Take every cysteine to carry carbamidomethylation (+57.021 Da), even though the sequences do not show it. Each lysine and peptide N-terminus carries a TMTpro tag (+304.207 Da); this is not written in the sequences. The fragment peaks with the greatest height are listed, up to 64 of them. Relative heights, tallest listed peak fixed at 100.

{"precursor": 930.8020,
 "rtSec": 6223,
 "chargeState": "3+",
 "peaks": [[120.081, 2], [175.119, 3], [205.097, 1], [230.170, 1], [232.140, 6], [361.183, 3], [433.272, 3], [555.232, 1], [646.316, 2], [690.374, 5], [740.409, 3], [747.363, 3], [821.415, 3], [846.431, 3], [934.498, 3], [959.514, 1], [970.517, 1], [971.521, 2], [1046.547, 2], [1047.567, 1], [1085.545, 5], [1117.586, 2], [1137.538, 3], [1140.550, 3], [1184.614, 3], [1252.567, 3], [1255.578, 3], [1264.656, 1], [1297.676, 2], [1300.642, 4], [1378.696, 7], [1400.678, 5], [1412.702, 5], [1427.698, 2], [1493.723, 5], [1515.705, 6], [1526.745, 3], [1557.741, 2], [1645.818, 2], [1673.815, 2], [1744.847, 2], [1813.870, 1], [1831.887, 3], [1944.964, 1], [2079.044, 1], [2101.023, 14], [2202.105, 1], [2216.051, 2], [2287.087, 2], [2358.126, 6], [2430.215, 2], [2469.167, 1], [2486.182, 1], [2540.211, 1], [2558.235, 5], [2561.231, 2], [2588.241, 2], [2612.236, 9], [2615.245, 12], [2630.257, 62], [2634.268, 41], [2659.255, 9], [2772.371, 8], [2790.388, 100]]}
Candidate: QAADMILLDDNFASIVTGVEEGR and a sodium ion in place of a proton (+21.982 Da), position not fixed by the fragments [high, 90%]
Marked peaks: imm F 120.081, y1 175.119, y2 232.140, y3 361.183, b1 433.272, y6 646.316, b4 690.374, y7 747.363, b5 821.415, y8 846.431, b6 934.498, y9 959.514, y10 1046.547, y11 1117.586, y12 1264.656, b9 1297.676, y13 1378.696, b10 1412.702, y14 1493.723, b11 1526.745, a12 1645.818, b12 1673.815, b13 1744.847, b14-H2O 1813.870, b14 1831.887, b15 1944.964, y19 2101.023, b18 2202.105, y20 2216.051, y21 2287.087, y22 2358.126, b20 2430.215, prec 2790.388

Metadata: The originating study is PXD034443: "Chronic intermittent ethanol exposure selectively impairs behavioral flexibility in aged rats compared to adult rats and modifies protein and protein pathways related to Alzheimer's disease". Sampled organism(s): Rattus norvegicus. Sample details: material: hippocampus; time: aged (70 weeks old at start); tmt mix: ethanol gavage and water gavage rats; fraction: 22. The proteins were cleaved with trypsin. Note that the instrument was Q Exactive HF.